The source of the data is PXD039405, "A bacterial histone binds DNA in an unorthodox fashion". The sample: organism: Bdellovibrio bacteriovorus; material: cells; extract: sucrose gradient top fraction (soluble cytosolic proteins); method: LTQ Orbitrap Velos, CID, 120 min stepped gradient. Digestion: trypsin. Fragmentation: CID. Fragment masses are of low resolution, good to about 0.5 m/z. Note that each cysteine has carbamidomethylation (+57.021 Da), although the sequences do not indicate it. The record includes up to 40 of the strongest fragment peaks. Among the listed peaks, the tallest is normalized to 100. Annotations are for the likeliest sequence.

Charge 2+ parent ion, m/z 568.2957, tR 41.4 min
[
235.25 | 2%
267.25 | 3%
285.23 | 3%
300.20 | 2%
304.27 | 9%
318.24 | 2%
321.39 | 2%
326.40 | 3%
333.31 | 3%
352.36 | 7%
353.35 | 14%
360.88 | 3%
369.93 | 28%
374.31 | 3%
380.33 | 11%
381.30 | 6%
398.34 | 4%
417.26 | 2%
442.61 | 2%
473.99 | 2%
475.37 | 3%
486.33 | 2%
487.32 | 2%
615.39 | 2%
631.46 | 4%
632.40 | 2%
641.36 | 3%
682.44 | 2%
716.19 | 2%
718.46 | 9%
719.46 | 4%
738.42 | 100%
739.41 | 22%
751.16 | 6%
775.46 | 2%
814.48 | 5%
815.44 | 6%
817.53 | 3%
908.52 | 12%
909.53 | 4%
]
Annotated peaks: 304.27 y2 +ER | 641.36 y5 +HAE | 738.42 y6 +P | 369.93 y6^2+ | 908.52 y8 +GI | 285.23 b3 +QVG | 398.34 b4 +I | 632.40 b6 +PH | 486.33 y4-H2O | 487.32 y4-NH3 | 267.25 b3-H2O | 380.33 b4-H2O | 615.39 b6-NH3 | 814.48 b8-H2O | 815.44 b8-NH3 | 739.41 y6 13C | 909.53 y8 13C
Proposed peptide: QVGIPHAEER
Match probability: 0.99
Mods: none; Chemical formula: C48H78N16O16; Monoisotopic mass: 1134.5782 Da; Matched intensity: 71%; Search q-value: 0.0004; From protein: ABC transporter ATP-binding protein (B9G79_12630, A0A1Z3NA97); Location: 140-149; Protein's organism: Bdellovibrio bacteriovorus